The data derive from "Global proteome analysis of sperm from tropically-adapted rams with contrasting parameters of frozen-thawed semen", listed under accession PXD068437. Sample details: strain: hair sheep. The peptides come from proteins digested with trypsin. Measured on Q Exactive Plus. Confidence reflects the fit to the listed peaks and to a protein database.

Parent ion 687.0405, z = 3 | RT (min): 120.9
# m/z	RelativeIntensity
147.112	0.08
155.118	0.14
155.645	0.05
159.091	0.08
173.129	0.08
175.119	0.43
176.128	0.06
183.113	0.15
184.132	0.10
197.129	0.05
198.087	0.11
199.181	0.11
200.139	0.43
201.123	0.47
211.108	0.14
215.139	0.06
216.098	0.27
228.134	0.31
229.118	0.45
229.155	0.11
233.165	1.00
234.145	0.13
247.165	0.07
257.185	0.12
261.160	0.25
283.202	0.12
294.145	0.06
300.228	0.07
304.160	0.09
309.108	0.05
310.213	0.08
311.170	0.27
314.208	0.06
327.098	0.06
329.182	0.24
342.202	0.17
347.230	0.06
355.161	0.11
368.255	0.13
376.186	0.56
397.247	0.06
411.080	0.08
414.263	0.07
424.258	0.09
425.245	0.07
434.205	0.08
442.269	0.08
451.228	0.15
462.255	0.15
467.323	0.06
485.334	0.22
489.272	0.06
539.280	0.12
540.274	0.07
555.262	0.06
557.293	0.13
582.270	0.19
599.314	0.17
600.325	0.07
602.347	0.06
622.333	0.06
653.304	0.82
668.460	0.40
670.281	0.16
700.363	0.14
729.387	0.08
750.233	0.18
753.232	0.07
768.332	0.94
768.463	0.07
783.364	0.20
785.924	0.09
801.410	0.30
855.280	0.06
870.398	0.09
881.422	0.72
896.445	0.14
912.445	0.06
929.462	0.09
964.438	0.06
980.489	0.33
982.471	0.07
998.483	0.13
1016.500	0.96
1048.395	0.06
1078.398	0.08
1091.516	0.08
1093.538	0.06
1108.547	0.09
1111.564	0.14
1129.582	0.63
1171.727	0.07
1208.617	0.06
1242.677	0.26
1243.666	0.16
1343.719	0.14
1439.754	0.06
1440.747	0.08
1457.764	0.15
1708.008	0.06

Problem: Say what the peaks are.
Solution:
147.112: y_1 +K
234.145: y_2 +S
347.230: y_3 +L
462.255: y_4 +D
599.314: y_5 +H
700.363: y_6 +T
801.410: y_7 +T
929.462: y_8 +Q
1016.500: y_9 +S
1129.582: y_10 +I
1242.677: y_11 +L
1343.719: y_12 +T
1457.764: y_13 +N
729.387: y_13^2
785.924: y_14^2 +L
600.325: y_16^3 +DI
261.160: b_2 +FL
376.186: b_3 +D
489.272: b_4 +I
912.445: y_8-NH3
998.483: y_9-H2O
1111.564: y_10-H2O
1439.754: y_13-H2O
233.165: a_2
311.170: internal-LNT-H2O
314.208: internal-LIS
329.182: internal-LNT
342.202: internal-LDI
442.269: internal-ILNT
1440.747: y_13-H2O iso1

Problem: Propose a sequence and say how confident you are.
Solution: FLDILNTLISQTTHDLSK 0.99